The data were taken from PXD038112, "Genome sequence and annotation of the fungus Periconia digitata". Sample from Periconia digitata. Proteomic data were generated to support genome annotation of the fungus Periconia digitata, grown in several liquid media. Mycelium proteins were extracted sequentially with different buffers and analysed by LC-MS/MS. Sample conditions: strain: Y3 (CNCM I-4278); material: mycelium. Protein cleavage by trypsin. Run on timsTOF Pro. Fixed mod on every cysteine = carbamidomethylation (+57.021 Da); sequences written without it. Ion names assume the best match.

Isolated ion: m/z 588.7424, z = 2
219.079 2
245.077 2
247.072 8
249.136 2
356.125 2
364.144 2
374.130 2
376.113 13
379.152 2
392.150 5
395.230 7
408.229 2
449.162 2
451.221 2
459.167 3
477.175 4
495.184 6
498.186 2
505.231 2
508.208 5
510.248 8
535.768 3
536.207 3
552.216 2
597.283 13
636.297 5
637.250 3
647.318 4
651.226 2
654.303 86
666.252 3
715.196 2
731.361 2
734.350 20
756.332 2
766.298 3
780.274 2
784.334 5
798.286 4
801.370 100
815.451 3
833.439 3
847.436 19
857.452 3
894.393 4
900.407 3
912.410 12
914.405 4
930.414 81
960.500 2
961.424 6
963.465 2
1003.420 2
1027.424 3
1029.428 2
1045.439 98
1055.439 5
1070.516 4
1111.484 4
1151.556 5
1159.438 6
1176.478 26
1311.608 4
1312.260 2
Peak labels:
y3 +FTK 395.230
y4 +D 510.248
y5 +S 597.283
y6 +G 654.303
y7 +F 801.370
y8 +E 930.414
y9 +D 1045.439
b2 +MD 247.072
b3 +E 376.113
y6-H2O 636.297
y8-H2O 912.410
y9-H2O 1027.424
a2 219.079
precursor 1176.478
internal-DFT 364.144
internal-DEFG 449.162
Best hit: MDEFGSDFTK
Match confidence: 0.99
Next best: none close
Modified residues: none; Molecular formula: C51H73N11O19S; Precursor mass error: -8.7 ppm; Intensity explained: 72%; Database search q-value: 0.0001